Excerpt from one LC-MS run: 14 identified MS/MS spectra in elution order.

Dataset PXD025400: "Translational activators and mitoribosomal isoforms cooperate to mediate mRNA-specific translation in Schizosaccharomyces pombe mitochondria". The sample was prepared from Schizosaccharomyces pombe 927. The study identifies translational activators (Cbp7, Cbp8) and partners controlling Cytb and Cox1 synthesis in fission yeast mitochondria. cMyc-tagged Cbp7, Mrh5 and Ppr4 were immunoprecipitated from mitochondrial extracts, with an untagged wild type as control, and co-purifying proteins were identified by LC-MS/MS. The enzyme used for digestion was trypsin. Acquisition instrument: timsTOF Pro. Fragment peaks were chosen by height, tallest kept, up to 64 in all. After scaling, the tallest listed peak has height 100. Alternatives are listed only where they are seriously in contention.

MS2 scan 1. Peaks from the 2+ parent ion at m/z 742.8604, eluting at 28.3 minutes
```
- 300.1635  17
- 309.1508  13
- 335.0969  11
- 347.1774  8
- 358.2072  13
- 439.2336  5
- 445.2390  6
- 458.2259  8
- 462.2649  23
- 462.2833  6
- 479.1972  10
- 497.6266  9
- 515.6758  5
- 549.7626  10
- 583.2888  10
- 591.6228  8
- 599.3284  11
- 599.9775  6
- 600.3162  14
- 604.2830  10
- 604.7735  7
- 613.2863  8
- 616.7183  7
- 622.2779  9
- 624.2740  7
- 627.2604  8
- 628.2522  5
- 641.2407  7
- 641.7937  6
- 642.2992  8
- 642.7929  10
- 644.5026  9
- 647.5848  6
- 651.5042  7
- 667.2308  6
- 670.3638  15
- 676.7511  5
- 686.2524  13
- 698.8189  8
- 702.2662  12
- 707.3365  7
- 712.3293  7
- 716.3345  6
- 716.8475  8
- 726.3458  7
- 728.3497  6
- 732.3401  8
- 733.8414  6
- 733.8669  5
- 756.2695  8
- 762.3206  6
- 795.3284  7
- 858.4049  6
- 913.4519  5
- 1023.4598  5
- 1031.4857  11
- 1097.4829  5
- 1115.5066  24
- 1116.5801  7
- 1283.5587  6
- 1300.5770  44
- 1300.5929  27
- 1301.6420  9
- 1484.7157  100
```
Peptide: AIGQSDENAHSSIR, probability 99%
Calculated mass: 1483.7015 Da | Share of listed intensity explained: 43% | Protein match: Probable cysteine desulfurase, mitochondrial (SPBC21D10.11c, O74351)
Ions assigned: {"1484.7157": "prec", "1300.5929": "y(12)", "1115.5066": "y(10)", "462.2649": "y(4)", "670.3638": "y(6)", "358.2072": "y(3)-NH3", "599.3284": "y(5)", "622.2779": "y(11)++", "613.2863": "y(11)-H2O++", "642.2992": "y(12)-H2O++ iso1", "698.8189": "y(13)-NH3++", "707.3365": "y(13)++", "733.8414": "prec-H2O++", "445.2390": "y(4)-NH3", "641.7937": "y(12)-H2O++", "1283.5587": "y(12)-NH3", "1023.4598": "b(10)", "1097.4829": "y(10)-H2O", "439.2336": "b(5)-H2O", "913.4519": "y(8)"}

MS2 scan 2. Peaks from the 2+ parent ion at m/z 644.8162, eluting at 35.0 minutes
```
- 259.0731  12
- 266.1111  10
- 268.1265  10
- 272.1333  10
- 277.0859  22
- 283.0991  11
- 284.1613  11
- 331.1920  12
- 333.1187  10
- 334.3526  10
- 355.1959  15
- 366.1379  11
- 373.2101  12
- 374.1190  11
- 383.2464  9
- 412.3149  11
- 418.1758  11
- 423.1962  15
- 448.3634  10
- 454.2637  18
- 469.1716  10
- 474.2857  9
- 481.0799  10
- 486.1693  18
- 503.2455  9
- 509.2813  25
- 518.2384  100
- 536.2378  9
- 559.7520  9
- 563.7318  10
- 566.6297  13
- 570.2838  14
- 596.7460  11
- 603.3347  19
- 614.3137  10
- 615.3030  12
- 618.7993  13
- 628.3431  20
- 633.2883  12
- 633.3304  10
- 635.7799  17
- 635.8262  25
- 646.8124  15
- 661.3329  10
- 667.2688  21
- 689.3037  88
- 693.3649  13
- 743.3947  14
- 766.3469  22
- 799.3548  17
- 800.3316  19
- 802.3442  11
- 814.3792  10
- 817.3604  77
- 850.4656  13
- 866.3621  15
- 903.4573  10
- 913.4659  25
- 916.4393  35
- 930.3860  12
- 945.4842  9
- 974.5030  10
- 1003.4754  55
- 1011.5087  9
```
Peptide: ATISVQGNPNC(cam)K, probability 90%
Calculated mass: 1287.6241 Da | Share of listed intensity explained: 39% | Protein match: Mitochondrial inner membrane protease atp23 (atp23, Q1MTR0)
Ions assigned: {"518.2384": "y(4)", "689.3037": "y(6)", "817.3604": "y(7)", "1003.4754": "y(9)", "916.4393": "y(8)", "635.8262": "prec-H2O++", "800.3316": "y(7)-NH3", "454.2637": "b(5)-H2O", "355.1959": "b(4)-H2O", "373.2101": "b(4)"}

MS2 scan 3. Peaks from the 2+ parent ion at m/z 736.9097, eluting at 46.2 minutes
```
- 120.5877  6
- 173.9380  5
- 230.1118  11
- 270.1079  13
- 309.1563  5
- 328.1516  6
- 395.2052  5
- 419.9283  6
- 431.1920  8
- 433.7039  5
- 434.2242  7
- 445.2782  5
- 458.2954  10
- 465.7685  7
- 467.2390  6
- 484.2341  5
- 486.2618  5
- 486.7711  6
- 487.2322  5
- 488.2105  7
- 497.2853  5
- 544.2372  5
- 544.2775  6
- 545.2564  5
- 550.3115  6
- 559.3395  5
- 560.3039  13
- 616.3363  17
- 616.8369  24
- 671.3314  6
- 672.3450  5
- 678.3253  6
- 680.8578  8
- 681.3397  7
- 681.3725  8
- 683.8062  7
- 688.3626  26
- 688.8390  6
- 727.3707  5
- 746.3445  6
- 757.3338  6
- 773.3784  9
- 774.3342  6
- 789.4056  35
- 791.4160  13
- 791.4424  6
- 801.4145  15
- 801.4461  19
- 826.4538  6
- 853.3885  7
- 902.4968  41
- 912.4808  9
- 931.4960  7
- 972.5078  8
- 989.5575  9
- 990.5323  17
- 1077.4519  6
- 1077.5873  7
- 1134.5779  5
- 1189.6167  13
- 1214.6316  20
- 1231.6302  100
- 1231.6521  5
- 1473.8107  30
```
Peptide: IKPGFEGGQTPITK, probability 90%
Calculated mass: 1471.8035 Da | Share of listed intensity explained: 23% | Protein match: Large ribosomal subunit protein uL15m (mrpl10, Q9Y7M5)
Ions assigned: {"1231.6302": "y(12)", "801.4461": "y(8)", "458.2954": "y(4)", "912.4808": "y(9)-H2O", "431.1920": "internal-PGFE", "488.2105": "internal-PGFEG", "1134.5779": "y(11)", "559.3395": "y(5)"}

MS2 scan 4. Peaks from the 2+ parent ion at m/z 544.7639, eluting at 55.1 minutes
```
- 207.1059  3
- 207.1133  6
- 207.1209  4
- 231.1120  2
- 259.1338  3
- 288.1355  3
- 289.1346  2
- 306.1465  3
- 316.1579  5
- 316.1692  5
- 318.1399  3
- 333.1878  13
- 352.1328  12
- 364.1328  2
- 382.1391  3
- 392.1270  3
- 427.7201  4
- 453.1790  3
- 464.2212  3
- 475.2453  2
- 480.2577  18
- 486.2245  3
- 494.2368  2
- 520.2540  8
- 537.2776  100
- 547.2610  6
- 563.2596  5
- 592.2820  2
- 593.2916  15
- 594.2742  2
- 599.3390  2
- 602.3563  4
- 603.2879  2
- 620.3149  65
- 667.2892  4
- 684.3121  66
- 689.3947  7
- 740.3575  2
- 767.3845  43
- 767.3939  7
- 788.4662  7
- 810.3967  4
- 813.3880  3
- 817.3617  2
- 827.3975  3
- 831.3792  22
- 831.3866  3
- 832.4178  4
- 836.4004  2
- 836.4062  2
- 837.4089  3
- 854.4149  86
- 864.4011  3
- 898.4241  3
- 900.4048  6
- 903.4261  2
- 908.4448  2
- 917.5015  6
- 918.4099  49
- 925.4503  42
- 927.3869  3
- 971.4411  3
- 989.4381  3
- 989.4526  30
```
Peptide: VASFM(ox)GFGTR, probability 99%
Calculated mass: 1087.5121 Da | Share of listed intensity explained: 79% | Protein match: Stress response protein ish1 (ish1, Q9Y7X6)
Ions assigned: {"537.2776": "y(5)", "854.4149": "y(8)-CH4SO", "684.3121": "y(6)", "620.3149": "y(6)-CH4SO", "918.4099": "y(8)", "767.3845": "y(7)-CH4SO", "925.4503": "y(9)-CH4SO", "989.4526": "y(9)", "831.3792": "y(7)", "480.2577": "y(4)", "333.1878": "y(3)", "352.1328": "internal-FM(ox)G", "520.2540": "y(5)-NH3", "900.4048": "y(8)-H2O", "316.1579": "y(3)-NH3", "667.2892": "y(6)-NH3", "288.1355": "internal-ASF-H2O", "486.2245": "y(9)-H2O++", "971.4411": "y(9)-H2O", "306.1465": "internal-ASF", "453.1790": "internal-ASFM(ox)"}

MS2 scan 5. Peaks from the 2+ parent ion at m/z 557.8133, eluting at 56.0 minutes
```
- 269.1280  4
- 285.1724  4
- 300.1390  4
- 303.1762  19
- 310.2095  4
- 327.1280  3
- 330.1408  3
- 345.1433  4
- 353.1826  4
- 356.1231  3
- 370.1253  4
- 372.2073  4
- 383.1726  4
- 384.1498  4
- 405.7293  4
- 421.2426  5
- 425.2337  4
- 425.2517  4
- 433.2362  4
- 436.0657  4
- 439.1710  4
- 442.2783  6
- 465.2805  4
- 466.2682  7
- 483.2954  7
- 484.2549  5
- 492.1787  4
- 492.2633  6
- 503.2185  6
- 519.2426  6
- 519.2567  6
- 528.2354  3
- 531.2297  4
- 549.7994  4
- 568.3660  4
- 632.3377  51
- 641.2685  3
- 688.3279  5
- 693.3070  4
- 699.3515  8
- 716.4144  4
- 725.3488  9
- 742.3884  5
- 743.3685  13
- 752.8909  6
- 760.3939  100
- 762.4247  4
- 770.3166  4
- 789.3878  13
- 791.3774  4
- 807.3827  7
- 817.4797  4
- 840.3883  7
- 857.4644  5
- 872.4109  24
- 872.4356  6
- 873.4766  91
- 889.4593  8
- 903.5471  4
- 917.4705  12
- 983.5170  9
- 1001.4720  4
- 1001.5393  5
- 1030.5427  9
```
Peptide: LQIQLTDQR, probability 99%
Calculated mass: 1113.6142 Da | Share of listed intensity explained: 55% | Protein match: ERAD-associated E3 ubiquitin-protein ligase hrd1 (hrd1, O74757)
Ions assigned: {"760.3939": "y(6)", "873.4766": "y(7)", "632.3377": "y(5)", "303.1762": "y(2)", "743.3685": "y(6)-NH3", "983.5170": "y(8)-H2O", "483.2954": "b(4)", "466.2682": "b(4)-NH3", "519.2567": "y(4)", "492.2633": "y(8)-H2O++", "742.3884": "y(6)-H2O", "1001.5393": "y(8)", "345.1433": "internal-TDQ", "465.2805": "b(4)-H2O", "327.1280": "internal-TDQ-H2O"}

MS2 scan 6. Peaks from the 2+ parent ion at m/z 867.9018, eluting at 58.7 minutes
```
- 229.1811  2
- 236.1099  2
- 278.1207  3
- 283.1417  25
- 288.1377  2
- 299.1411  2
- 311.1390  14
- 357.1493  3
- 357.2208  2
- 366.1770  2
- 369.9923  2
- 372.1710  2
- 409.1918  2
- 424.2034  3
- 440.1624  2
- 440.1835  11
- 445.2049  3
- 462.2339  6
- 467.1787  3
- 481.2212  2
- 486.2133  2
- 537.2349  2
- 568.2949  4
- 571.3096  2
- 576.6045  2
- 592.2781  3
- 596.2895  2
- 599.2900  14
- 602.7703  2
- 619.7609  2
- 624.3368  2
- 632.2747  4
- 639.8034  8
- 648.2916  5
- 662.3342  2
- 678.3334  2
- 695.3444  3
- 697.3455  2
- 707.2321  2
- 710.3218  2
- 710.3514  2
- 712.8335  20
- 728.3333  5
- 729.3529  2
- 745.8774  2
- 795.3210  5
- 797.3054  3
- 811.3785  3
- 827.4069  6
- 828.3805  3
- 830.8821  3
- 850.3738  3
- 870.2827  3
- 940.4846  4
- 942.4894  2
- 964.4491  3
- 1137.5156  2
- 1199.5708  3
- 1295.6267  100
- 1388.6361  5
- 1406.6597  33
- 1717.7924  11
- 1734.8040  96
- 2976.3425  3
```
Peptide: YFEPEEIVEHNNSK, probability 99%
Calculated mass: 1733.7897 Da | Share of listed intensity explained: 75% | Protein match: Probable cytochrome b5 1 (SPBC29A10.16c, O94391)
Ions assigned: {"1295.6267": "y(11)", "1734.8040": "prec", "1406.6597": "y(12)-H2O", "283.1417": "a(2)", "712.8335": "y(12)++", "599.2900": "y(5)", "311.1390": "b(2)", "440.1835": "b(3)", "639.8034": "y(11)-NH3++", "827.4069": "y(7)", "462.2339": "y(4)", "728.3333": "y(6)", "795.3210": "b(6)", "940.4846": "y(8)", "568.2949": "internal-PEEIV", "445.2049": "y(4)-NH3", "710.3218": "y(6)-H2O", "697.3455": "internal-PEEIVE", "537.2349": "b(4)", "366.1770": "internal-VEH"}

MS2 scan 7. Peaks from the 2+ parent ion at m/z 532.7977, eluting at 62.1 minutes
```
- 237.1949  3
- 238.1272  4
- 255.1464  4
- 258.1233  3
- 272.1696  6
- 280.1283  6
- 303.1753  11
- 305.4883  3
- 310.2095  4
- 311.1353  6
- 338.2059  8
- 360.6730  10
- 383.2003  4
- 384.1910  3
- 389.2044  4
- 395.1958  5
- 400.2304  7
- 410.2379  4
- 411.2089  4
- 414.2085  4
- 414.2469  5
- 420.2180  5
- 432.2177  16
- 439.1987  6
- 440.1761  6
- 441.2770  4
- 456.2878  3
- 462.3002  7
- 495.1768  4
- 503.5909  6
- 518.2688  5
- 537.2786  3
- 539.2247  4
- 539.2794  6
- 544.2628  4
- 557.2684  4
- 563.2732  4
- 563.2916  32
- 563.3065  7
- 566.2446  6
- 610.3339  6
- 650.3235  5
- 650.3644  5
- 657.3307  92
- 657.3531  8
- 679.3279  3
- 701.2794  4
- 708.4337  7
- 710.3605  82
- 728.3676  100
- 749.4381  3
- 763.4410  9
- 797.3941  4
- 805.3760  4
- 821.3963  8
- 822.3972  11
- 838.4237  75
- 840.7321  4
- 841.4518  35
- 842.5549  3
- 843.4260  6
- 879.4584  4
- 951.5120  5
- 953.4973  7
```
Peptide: LLQFYQPR, probability 99%
Calculated mass: 1063.5815 Da | Share of listed intensity explained: 33% | Protein match: 3-keto-steroid reductase erg27 (erg27, O74732)
Ions assigned: {"710.3605": "y(5)", "838.4237": "y(6)", "563.2916": "y(4)", "338.2059": "b(3)-NH3", "821.3963": "y(6)-NH3", "400.2304": "y(3)", "439.1987": "internal-QFY", "272.1696": "y(2)", "951.5120": "y(7)", "411.2089": "y(6)-NH3++", "255.1464": "y(2)-NH3", "383.2003": "y(3)-NH3"}

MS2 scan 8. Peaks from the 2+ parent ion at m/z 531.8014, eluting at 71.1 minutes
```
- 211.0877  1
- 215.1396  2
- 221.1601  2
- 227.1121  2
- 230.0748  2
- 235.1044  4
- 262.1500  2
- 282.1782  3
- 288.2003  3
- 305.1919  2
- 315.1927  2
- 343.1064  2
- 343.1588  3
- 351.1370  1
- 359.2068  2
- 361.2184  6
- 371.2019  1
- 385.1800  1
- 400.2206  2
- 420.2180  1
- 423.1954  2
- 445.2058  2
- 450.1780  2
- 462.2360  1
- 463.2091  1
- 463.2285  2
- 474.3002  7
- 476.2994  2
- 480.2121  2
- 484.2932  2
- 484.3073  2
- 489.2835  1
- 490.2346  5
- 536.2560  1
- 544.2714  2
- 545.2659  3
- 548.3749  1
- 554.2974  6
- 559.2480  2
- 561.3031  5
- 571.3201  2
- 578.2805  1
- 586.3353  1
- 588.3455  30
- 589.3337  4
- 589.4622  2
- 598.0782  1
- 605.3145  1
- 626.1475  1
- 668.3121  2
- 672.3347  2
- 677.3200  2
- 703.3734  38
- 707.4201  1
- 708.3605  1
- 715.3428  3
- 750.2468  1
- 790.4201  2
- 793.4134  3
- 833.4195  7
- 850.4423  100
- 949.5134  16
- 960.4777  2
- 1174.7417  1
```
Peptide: LVFDNLVSR, probability 99%
Calculated mass: 1061.5869 Da | Share of listed intensity explained: 67% | Protein match: Actin-like protein arp5 (arp5, Q9Y7X8)
Ions assigned: {"850.4423": "y(7)", "703.3734": "y(6)", "588.3455": "y(5)", "949.5134": "y(8)", "833.4195": "y(7)-NH3", "474.3002": "y(4)", "361.2184": "y(3)", "343.1588": "internal-DNL", "230.0748": "internal-DN", "262.1500": "y(2)", "571.3201": "y(5)-NH3"}

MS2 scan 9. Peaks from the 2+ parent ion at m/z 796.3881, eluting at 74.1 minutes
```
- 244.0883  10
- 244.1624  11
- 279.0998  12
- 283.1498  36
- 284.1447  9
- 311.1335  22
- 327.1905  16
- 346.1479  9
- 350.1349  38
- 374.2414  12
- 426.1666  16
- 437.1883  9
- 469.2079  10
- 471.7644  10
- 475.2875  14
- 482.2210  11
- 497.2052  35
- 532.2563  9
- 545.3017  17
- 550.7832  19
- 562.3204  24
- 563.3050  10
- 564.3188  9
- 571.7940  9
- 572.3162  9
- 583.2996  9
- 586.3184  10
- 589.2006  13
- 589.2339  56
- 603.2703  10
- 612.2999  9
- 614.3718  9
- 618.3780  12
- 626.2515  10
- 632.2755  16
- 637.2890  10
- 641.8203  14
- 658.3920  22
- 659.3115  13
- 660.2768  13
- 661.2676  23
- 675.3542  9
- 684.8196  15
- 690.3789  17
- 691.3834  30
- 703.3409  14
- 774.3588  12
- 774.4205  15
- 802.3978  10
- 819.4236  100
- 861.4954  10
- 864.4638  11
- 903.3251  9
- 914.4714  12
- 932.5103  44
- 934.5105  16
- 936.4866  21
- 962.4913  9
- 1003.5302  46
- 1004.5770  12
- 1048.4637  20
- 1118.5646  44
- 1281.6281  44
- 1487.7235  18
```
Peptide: YFYDAIEQSTNLK, probability 99%
Calculated mass: 1590.7566 Da | Share of listed intensity explained: 51% | Protein match: Valine--tRNA ligase, mitochondrial (vas1, O14160)
Ions assigned: {"819.4236": "y(7)", "589.2339": "b(4)", "1003.5302": "y(9)", "932.5103": "y(8)", "1281.6281": "y(11)", "1118.5646": "y(10)", "350.1349": "internal-YDA", "497.2052": "internal-FYDA", "562.3204": "y(5)", "311.1335": "b(2)", "550.7832": "y(10)-H2O++", "690.3789": "y(6)", "545.3017": "y(5)-NH3", "426.1666": "internal-FYD", "632.2755": "a(5)", "475.2875": "y(4)", "660.2768": "b(5)", "374.2414": "y(3)", "279.0998": "internal-YD", "802.3978": "y(7)-NH3"}

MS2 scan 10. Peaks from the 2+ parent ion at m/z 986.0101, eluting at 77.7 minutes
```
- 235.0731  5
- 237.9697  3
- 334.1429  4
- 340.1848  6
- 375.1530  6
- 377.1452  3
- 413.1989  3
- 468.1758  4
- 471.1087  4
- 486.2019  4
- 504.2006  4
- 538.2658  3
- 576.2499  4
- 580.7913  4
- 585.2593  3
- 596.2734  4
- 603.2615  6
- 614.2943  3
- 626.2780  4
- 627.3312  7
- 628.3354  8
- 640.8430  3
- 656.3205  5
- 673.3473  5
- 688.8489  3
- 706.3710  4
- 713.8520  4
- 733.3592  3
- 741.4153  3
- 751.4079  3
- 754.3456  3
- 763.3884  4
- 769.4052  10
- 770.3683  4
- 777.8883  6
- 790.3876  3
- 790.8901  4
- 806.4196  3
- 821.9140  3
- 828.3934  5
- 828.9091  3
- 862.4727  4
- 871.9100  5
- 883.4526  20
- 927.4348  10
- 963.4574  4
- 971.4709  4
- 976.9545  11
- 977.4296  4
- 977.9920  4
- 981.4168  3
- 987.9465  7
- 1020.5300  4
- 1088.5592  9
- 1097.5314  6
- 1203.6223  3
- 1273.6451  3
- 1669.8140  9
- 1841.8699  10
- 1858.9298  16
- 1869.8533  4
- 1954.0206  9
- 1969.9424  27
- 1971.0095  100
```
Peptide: IPEVSTAANPEVC(cam)LETLK, probability 90%
Calculated mass: 1970.0030 Da | Share of listed intensity explained: 39% | Protein match: Elongation factor 3 (tef3, O94489)
Ions assigned: {"1971.0095": "prec", "883.4526": "b(9)", "769.4052": "b(8)", "1088.5592": "y(9)", "627.3312": "b(6)", "340.1848": "b(3)", "862.4727": "y(7)", "763.3884": "y(6)", "963.4574": "b(10)-NH3", "751.4079": "b(8)-H2O", "741.4153": "a(8)", "1273.6451": "y(11)"}

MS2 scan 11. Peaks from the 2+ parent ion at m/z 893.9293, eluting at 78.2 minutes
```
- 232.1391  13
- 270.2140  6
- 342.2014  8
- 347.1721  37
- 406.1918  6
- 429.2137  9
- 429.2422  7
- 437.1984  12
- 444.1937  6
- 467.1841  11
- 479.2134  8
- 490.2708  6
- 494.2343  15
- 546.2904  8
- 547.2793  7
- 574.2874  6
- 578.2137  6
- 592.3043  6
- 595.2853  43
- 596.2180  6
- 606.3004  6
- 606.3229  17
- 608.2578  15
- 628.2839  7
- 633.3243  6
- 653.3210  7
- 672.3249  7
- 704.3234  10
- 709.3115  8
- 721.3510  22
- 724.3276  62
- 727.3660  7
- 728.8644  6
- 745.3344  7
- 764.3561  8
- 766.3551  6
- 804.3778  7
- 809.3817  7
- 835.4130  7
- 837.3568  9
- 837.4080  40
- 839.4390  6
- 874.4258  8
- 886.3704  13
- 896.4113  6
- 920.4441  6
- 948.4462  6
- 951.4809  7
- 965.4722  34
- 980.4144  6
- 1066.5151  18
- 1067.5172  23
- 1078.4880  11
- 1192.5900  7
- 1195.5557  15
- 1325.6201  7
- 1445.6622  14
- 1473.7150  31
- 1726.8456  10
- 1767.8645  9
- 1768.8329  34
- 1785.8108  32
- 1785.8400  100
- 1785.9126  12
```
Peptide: LLDSYETQLETFDGR, probability 99%
Calculated mass: 1785.8421 Da | Share of listed intensity explained: 43% | Protein match: Nucleoporin nsp1 (nsp1, Q10168)
Ions assigned: {"724.3276": "y(6)", "595.2853": "y(5)", "837.4080": "y(7)", "347.1721": "y(3)", "965.4722": "y(8)", "1067.5172": "y(9) iso1", "721.3510": "b(6)", "1066.5151": "y(9)", "1195.5557": "y(10)", "494.2343": "y(4)", "1445.6622": "y(12)", "232.1391": "y(2)", "342.2014": "b(3)", "479.2134": "internal-LDSY", "1192.5900": "b(10)", "429.2422": "b(4)", "804.3778": "b(7)-H2O", "574.2874": "b(5)-H2O", "948.4462": "y(8)-NH3", "592.3043": "b(5)"}

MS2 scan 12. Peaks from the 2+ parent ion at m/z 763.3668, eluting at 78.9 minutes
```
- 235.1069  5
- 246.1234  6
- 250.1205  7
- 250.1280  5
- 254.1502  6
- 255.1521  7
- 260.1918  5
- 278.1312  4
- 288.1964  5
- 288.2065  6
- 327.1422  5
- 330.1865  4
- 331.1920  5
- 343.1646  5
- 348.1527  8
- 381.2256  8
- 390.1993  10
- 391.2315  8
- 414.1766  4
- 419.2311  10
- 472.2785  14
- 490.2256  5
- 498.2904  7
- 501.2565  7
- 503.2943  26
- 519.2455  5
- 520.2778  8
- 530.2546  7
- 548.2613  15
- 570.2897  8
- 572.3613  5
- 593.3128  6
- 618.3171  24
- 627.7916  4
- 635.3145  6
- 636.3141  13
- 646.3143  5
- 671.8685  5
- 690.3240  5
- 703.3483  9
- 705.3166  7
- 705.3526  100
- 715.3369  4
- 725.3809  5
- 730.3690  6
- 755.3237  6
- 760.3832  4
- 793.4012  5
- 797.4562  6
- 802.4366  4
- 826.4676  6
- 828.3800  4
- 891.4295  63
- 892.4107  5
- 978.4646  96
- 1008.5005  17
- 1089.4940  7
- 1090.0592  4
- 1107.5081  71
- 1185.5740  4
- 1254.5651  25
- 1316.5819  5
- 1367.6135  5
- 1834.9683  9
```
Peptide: ASLFESWSDSQLR, probability 99%
Calculated mass: 1524.7209 Da | Share of listed intensity explained: 63% | Protein match: Stress response protein ish1 (ish1, Q9Y7X6)
Ions assigned: {"705.3526": "y(6)", "978.4646": "y(8)", "1107.5081": "y(9)", "891.4295": "y(7)", "503.2943": "y(4)", "1254.5651": "y(10)", "618.3171": "y(5)", "548.2613": "b(5)", "390.1993": "internal-LFE", "419.2311": "b(4)", "391.2315": "a(4)", "520.2778": "a(5)", "530.2546": "b(5)-H2O", "1089.4940": "y(9)-H2O", "254.1502": "b(3)-H2O", "288.2065": "y(2)", "635.3145": "b(6)", "627.7916": "y(10)++"}

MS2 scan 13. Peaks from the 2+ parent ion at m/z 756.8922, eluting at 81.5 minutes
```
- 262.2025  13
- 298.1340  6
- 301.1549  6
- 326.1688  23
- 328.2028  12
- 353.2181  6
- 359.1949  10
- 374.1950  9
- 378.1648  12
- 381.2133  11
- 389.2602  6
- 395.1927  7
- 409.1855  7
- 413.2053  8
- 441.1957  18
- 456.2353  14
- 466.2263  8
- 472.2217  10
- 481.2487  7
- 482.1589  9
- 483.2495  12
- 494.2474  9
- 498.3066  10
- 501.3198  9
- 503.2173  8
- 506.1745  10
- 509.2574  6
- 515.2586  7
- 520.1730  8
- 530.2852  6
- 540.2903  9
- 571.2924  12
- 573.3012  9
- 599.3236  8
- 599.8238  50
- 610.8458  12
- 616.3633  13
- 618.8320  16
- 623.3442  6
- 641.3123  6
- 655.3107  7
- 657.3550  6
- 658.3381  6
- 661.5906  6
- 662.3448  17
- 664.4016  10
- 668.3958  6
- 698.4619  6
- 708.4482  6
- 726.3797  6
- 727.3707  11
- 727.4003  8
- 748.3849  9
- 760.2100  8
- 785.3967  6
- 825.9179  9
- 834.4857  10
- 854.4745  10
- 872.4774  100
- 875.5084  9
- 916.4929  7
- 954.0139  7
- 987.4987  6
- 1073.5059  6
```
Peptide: LSDPLDPLSADELK, probability 90%
Calculated mass: 1511.7719 Da | Share of listed intensity explained: 27% | Protein match: Copper amine oxidase 1 (cao1, Q9P7F2)
Ions assigned: {"872.4774": "y(8)", "662.3448": "y(6)", "854.4745": "y(8)-H2O", "748.3849": "prec-NH3++", "494.2474": "y(9)++", "599.3236": "y(11)++", "413.2053": "b(4)", "395.1927": "b(4)-H2O", "987.4987": "y(9)", "641.3123": "b(6)", "623.3442": "internal-PLDPLS", "298.1340": "b(3)-H2O"}

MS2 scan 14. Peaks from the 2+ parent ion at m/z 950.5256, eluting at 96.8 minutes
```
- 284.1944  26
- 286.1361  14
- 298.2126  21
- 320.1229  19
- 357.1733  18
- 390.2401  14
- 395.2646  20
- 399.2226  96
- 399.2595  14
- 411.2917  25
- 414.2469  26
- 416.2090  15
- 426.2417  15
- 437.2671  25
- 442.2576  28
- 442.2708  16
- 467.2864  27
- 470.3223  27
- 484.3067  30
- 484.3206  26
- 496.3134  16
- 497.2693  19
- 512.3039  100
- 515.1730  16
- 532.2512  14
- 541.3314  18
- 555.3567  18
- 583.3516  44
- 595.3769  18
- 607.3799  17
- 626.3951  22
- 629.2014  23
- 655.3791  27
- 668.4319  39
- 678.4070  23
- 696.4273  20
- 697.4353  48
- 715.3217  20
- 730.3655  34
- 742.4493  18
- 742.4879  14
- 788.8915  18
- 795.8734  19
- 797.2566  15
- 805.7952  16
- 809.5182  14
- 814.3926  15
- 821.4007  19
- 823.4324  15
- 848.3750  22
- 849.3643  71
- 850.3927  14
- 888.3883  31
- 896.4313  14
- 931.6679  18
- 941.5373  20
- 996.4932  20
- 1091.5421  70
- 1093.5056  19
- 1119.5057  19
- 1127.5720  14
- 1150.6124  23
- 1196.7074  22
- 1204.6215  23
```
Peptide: LIDGLLAIPYTSLNGDPK, probability 90%
Calculated mass: 1899.0353 Da | Share of listed intensity explained: 35% | Protein match: Probable cysteine desulfurase, mitochondrial (SPBC21D10.11c, O74351)
Ions assigned: {"512.3039": "b(5)", "399.2226": "b(4)", "1091.5421": "y(10)", "668.4319": "a(7)", "730.3655": "y(7)", "284.1944": "internal-GLL", "678.4070": "b(7)-H2O", "1204.6215": "y(11)", "298.2126": "internal-LLA", "696.4273": "b(7)", "941.5373": "prec-H2O++", "395.2646": "internal-LAIP", "607.3799": "b(6)-H2O", "814.3926": "y(8)-NH3", "416.2090": "y(4)", "809.5182": "b(8)"}